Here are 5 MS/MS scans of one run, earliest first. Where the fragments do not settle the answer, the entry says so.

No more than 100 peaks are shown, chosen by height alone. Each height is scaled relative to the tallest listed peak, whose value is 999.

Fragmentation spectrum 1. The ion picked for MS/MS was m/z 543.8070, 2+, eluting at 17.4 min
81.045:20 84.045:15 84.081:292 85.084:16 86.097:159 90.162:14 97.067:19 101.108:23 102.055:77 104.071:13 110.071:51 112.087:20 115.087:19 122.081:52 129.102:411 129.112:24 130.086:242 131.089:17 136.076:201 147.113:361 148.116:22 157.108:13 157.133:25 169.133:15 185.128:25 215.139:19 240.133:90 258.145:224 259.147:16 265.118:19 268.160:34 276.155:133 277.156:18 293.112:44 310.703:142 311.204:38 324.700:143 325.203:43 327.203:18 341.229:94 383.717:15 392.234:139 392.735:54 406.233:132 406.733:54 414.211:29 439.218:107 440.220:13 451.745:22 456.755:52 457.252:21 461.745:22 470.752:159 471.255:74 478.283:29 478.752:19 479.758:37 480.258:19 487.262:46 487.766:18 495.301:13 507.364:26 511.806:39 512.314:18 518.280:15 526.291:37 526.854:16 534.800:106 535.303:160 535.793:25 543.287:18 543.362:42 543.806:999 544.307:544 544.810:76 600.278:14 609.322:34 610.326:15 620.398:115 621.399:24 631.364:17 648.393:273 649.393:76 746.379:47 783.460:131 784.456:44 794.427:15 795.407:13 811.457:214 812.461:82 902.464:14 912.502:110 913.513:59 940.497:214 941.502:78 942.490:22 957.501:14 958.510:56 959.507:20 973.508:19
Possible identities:
- LARHGLYEK: fairly high
Bonds covered: 8 of 8
Residues whose order the peaks leave open: none
Marked peaks: 84.045 is imm(E-H2O), 84.081 is imm(K-NH3), 85.084 is imm(K-NH3) 13C, 86.097 is imm(L/I), 101.108 is imm(K), 102.055 is imm(E), 110.071 is imm(H), 112.087 is imm(R-NH3), 129.102 is y1-H2O, 129.112 is imm(R), 130.086 is y1-NH3, 131.089 is y1-NH3 13C, 136.076 is imm(Y), 147.113 is y1, 148.116 is y1 13C, 157.133 is a2, 185.128 is b2, 258.145 is y2-H2O, 259.147 is y2-H2O 13C, 265.118 is internal-YE-CO, 268.160 is b5++, 276.155 is y2, 277.156 is internal-LY, 293.112 is internal-YE, 324.700 is b6++, 325.203 is b6++ 13C, 341.229 is b3, 406.233 is b7++, 406.733 is b7++ 13C, 439.218 is y3, 440.220 is y3 13C, 451.745 is y7++, 461.745 is b8-H2O++, 470.752 is b8++, 471.255 is b8++ 13C, 478.283 is b4, 478.752 is y8-NH3++, 487.262 is y8++, 487.766 is y8++ 13C, 518.280 is b5-NH3, 534.800 is prec-H2O++, 535.303 is b5, 543.806 is prec++, 544.307 is prec++ 13C, 544.810 is prec++ 13C2, 609.322 is y5, 610.326 is y5 13C, 620.398 is a6, 621.399 is a6 13C, 631.364 is b6-NH3, 648.393 is b6, 649.393 is b6 13C, 746.379 is y6, 783.460 is a7, 794.427 is b7-NH3, 811.457 is b7, 812.461 is b7 13C, 912.502 is a8, 913.513 is a8 13C, 940.497 is b8, 941.502 is b8 13C, 973.508 is y8

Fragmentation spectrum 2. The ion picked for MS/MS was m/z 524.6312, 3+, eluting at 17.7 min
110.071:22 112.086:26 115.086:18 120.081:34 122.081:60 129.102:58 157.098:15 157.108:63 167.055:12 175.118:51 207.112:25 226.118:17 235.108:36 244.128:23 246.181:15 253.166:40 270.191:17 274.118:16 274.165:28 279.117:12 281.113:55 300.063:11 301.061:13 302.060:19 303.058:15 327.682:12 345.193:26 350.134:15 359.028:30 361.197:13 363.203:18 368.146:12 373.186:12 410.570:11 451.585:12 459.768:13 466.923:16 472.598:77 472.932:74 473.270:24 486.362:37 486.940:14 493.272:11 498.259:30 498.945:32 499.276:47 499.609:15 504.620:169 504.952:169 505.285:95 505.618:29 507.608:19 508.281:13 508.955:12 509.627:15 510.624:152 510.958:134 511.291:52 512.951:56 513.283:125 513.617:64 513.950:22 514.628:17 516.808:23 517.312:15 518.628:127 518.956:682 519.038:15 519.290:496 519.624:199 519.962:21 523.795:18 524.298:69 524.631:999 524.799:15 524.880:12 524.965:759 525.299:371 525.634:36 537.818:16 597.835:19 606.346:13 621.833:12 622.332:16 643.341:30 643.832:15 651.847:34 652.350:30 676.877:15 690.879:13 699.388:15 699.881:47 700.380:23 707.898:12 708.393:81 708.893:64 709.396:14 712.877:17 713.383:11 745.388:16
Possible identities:
- IRYNSKRRHWR: medium
Marked peaks: 110.071 is imm(H), 112.086 is imm(R-NH3), 157.108 is y1-H2O, 175.118 is y1, 253.166 is b2-NH3, 270.191 is b2, 327.682 is y4++, 361.197 is y2, 459.768 is b7++, 498.259 is y3, 518.628 is prec-H2O+++, 518.956 is prec-NH3+++, 519.290 is prec-NH3+++ 13C, 519.624 is prec-NH3+++ 13C2, 519.962 is prec-NH3+++ 13C3, 524.631 is prec+++, 524.965 is prec+++ 13C, 525.299 is prec+++ 13C2, 525.634 is prec+++ 13C3, 537.818 is b8++, 597.835 is b9-NH3++, 606.346 is b9++, 643.341 is y9-NH3++, 651.847 is y9++, 652.350 is y9++ 13C, 690.879 is b10-NH3++, 699.388 is b10++, 745.388 is b6-NH3

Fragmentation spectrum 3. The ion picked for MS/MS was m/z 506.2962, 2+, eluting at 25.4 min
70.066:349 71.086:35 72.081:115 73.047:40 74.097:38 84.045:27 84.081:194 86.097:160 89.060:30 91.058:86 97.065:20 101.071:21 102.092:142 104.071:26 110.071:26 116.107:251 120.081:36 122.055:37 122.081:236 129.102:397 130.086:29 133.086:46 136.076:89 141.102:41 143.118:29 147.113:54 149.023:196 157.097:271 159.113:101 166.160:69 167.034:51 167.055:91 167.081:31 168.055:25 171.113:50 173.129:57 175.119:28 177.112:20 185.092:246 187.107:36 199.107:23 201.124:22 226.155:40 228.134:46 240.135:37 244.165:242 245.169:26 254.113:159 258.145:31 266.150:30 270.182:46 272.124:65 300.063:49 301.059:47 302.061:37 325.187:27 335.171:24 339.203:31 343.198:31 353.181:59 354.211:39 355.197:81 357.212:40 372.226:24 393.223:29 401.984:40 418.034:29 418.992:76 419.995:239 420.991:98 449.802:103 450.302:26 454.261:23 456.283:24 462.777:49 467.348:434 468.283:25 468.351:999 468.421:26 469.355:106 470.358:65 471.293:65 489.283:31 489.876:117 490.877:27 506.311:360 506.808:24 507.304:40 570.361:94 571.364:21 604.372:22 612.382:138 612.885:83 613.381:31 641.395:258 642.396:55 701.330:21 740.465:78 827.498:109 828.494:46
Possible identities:
- SPSVAVVQPK: high
Bonds covered: 9 of 9
Residues whose order the peaks leave open: none
Marked peaks: 70.066 is imm(P), 72.081 is imm(V), 84.045 is imm(Q-NH3), 84.081 is imm(K-NH3), 101.071 is imm(Q), 129.102 is y1-H2O, 130.086 is y1-NH3, 147.113 is y1, 157.097 is a2, 167.081 is b2-H2O, 185.092 is b2, 226.155 is y2-H2O, 240.135 is internal-SVA-H2O, 244.165 is y2, 245.169 is y2 13C, 254.113 is b3-H2O, 258.145 is internal-SVA, 270.182 is internal-VAV, 272.124 is b3, 325.187 is internal-VQP, 353.181 is b4-H2O, 354.211 is y3-H2O, 355.197 is y3-NH3, 357.212 is internal-SVAV, 372.226 is y3, 454.261 is y4-NH3, 462.777 is y9++, 471.293 is y4, 570.361 is y5, 571.364 is y5 13C, 641.395 is y6, 642.396 is y6 13C, 740.465 is y7, 827.498 is y8, 828.494 is y8 13C

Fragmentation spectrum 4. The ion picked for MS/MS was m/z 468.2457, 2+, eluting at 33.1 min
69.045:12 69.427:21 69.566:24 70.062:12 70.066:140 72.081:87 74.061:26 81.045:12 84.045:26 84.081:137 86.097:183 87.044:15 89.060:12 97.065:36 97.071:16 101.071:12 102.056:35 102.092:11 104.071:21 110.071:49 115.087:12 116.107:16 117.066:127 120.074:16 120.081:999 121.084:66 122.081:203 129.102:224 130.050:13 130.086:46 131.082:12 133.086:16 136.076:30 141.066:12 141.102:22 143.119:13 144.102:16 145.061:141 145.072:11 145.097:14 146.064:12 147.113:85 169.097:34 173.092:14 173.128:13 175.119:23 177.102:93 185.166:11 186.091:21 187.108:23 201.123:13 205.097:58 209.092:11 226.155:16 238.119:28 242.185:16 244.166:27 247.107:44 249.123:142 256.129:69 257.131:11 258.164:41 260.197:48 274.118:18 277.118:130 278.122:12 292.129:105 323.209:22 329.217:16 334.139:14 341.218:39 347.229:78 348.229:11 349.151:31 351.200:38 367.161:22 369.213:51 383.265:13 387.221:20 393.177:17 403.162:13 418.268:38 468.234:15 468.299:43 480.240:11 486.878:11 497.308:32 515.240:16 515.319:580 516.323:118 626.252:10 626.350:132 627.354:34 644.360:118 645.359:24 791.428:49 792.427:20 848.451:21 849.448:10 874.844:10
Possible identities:
- SGFEPASLK: high
Bonds covered: 8 of 8
Residues whose order the peaks leave open: none
Marked peaks: 70.066 is imm(P), 84.045 is imm(E-H2O), 84.081 is imm(K-NH3), 86.097 is imm(L/I), 102.056 is imm(E), 117.066 is a2, 120.081 is imm(F), 121.084 is imm(F) 13C, 129.102 is y1-H2O, 130.086 is y1-NH3, 141.102 is internal-PA-CO, 145.061 is b2, 146.064 is b2 13C, 147.113 is y1, 169.097 is internal-PA, 177.102 is internal-GF-CO, 201.123 is y4-NH3++, 205.097 is internal-GF, 238.119 is internal-PAS-H2O, 242.185 is y2-H2O, 249.123 is internal-FE-CO, 256.129 is internal-PAS, 257.131 is internal-PAS 13C, 258.164 is y5++, 260.197 is y2, 274.118 is b3-H2O, 277.118 is internal-FE, 278.122 is internal-FE 13C, 292.129 is b3, 329.217 is y3-H2O, 334.139 is internal-GFE, 347.229 is y3, 348.229 is y3 13C, 369.213 is internal-PASL, 403.162 is b4-H2O, 418.268 is y4, 497.308 is y5-H2O, 515.319 is y5, 516.323 is y5 13C, 626.350 is y6-H2O, 627.354 is y6-H2O 13C, 644.360 is y6, 645.359 is y6 13C, 791.428 is y7, 792.427 is y7 13C, 848.451 is y8, 849.448 is y8 13C

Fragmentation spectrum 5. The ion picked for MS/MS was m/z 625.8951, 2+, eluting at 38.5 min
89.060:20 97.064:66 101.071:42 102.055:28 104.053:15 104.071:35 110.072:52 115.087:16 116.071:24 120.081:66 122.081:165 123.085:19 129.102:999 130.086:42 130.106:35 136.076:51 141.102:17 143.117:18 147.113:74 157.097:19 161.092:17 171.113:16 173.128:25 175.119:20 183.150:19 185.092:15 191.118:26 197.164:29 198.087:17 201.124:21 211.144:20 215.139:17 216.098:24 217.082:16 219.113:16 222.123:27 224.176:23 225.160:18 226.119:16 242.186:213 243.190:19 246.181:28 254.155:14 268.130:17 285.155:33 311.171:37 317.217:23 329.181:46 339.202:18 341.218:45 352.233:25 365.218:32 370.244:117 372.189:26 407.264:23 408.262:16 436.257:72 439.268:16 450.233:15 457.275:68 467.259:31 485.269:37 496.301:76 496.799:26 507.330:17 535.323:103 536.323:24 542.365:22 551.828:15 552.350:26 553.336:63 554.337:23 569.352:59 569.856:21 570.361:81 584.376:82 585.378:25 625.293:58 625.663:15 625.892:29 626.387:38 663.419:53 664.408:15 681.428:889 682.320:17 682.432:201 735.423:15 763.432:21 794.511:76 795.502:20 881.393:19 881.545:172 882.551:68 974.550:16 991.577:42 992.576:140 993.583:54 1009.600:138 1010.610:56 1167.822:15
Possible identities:
- LKQSLPPGLAVK: high
Bonds covered: 9 of 11
Residues whose order the peaks leave open: P7-L9
Marked peaks: 101.071 is imm(Q), 129.102 is y1-H2O, 130.086 is y1-NH3, 130.106 is y1-H2O 13C, 143.117 is internal-GL-CO, 147.113 is y1, 171.113 is internal-GL, 173.128 is internal-SL-CO, 183.150 is internal-LP-CO, 198.087 is internal-QS-H2O, 201.124 is internal-SL, 211.144 is internal-LP, 216.098 is internal-QS, 224.176 is b2-H2O, 225.160 is b2-NH3, 242.186 is b2, 243.190 is b2 13C, 246.181 is y2, 311.171 is internal-QSL-H2O, 317.217 is y3, 329.181 is internal-QSL, 339.202 is internal-PGLA, 341.218 is y7++, 352.233 is b3-H2O, 365.218 is internal-LPPG, 370.244 is b3, 436.257 is internal-PPGLA, 439.268 is b4-H2O, 457.275 is b4, 496.301 is y10-H2O++, 496.799 is y10-H2O++ 13C, 535.323 is internal-PPGLAV, 536.323 is internal-PPGLAV 13C, 542.365 is a5, 552.350 is b5-H2O, 553.336 is b5-NH3, 554.337 is b5-NH3 13C, 569.352 is y11++, 569.856 is y11++ 13C, 570.361 is b5, 584.376 is y6, 585.378 is y6 13C, 625.892 is prec++, 626.387 is prec++ 13C, 664.408 is y7-NH3, 681.428 is y7, 682.432 is y7 13C, 794.511 is y8, 881.545 is y9, 882.551 is y9 13C, 992.576 is y10-NH3, 993.583 is y10-NH3 13C, 1009.600 is y10, 1010.610 is y10 13C

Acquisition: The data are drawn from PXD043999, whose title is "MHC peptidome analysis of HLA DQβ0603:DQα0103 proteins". Sample organism: Homo sapiens. HLA-DQ peptides eluted from purified protein, C18 cartridge cleanup (0.1% TFA wash, 50% acetonitrile elution), nanoLC C18 60 min gradient, Q Exactive data-dependent CID MS/MS, label free. Protease treatment was omitted before the peptides were measured. Mass spectrometer: Q Exactive. Fragmentation method: HCD.